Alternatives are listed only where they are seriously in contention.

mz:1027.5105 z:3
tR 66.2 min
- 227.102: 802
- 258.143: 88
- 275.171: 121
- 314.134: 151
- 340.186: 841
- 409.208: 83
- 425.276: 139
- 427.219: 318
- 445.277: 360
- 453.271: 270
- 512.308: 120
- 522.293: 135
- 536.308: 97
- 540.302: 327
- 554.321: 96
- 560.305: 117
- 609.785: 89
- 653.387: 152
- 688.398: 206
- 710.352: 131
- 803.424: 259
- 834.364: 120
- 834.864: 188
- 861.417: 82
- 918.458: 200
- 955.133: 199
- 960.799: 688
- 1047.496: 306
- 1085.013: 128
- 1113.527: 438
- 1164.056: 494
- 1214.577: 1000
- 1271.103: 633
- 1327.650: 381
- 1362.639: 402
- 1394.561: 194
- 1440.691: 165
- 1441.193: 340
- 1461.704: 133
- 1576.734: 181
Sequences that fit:
  LSPELLTTGSFETKDVSDIEDDKDGIQK | 0.99
Molecular formula: C132H214N32O52
Calculated monoisotopic mass: 3079.5085 Da
Precursor error: +0.4 ppm
Explained intensity: 89%
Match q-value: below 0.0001
Protein's organism: Mus musculus
Measured neutral mass: 3079.510 Da
Residues whose order the peaks leave open: L1-S2, P3-E4, S10-K14, S17-I19, G25-I26, Q27-K28
Assigned peaks:
227.102 → int PE
258.143 → y2-NH3
275.171 → y2
314.134 → int SPE
340.186 → int PEL
409.208 → b4-H2O
427.219 → b4
445.277 → y4
453.271 → int PELL
512.308 → a5
522.293 → b5-H2O
540.302 → b5
554.321 → int PELLT
560.305 → y5
653.387 → b6
688.398 → y6
803.424 → y7
918.458 → y8
960.799 → y26³⁺
1047.496 → y9
1085.013 → y19²⁺
1113.527 → y20²⁺
1164.056 → y21²⁺
1214.577 → y22²⁺
1271.103 → y23²⁺
1327.650 → y24²⁺
1362.639 → y12
1440.691 → y26²⁺
1441.193 → y26²⁺ 13C
1461.704 → y13
1576.734 → y14

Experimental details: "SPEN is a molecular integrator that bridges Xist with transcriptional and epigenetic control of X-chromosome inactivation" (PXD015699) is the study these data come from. Taxonomy: Mus musculus. Sample conditions: material: nuclear extract; extract: GFP-trap immunoprecipitate. Enzyme: trypsin. MS2 spectra: HCD, acquired on Q Exactive HF-X.